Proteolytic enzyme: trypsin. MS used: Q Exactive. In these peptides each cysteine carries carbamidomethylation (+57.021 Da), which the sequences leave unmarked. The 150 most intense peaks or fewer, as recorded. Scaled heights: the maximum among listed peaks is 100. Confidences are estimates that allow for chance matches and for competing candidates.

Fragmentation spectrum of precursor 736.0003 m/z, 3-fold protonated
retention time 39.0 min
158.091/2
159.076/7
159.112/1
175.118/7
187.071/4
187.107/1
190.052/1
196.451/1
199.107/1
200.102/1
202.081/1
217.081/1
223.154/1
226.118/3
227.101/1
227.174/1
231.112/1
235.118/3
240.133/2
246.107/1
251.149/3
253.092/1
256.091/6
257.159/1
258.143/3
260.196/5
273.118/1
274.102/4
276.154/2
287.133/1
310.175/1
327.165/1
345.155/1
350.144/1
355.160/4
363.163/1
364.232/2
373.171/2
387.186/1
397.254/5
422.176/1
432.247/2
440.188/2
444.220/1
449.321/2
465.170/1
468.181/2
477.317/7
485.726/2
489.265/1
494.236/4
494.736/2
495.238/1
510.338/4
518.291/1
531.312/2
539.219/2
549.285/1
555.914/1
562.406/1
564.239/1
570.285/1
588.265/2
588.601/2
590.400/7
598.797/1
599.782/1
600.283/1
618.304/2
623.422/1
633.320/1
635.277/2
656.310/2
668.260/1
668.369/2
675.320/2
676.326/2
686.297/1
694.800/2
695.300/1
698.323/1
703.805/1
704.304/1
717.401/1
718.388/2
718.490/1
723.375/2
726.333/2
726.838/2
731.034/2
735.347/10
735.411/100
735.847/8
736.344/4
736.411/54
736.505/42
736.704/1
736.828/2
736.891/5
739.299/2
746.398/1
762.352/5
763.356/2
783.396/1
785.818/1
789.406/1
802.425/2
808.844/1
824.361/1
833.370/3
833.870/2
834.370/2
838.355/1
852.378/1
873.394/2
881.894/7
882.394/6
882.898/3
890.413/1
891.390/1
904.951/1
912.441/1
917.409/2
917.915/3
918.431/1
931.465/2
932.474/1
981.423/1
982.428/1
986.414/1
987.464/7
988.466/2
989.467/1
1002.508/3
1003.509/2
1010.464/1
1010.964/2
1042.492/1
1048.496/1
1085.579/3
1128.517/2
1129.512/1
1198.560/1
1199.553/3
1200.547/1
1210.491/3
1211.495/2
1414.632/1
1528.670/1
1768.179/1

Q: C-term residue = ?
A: The residue is lysine (K).

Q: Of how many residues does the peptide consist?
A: 21 residues in total.

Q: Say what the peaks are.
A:
  276.154 y2 +EK
  432.247 y4 +GV
  531.312 y5 +V
  668.369 y6 +H
  783.396 y7 +D
  912.441 y8 +E
  1128.517 y10 +SE
  1199.553 y11 +A
  1528.670 y14 +DDV
  833.370 y15++ +H
  881.894 y16++ +P
  917.409 y17++ +A
  1010.464 y19++ +SV
  187.071 b2 +DA
  274.102 b3 +S
  373.171 b4 +V
  258.143 y2-H2O
  698.323 y13-H2O++
  824.361 y15-H2O++
  256.091 b3-H2O
  355.160 b4-H2O
  159.076 a2
  246.107 a3
  350.144 internal PHD
  387.186 internal VASE
  465.170 internal PHDD
  564.239 internal PHDDV
  635.277 internal PHDDVA
  833.870 y15++ M+1
  834.370 y15++ M+2
  882.394 y16++ M+1
  882.898 y16++ M+2
  917.915 y17++ M+1
  1010.964 y19++ M+1
  1129.512 y10 M+1
  1200.547 y11 M+1

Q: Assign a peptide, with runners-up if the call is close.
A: DASVAPHDDVASEEDHVGVEK
Assignment confidence: 99%
Likely interfering peptide: TPGQSQSQDGMTPQSGGGMTPR, 3+, precursor 735.66. Ions: y1 175.118, b2 199.107, y6 618.304, y7 675.320, y8 762.352, y9 890.413, b10 986.414, y10 987.464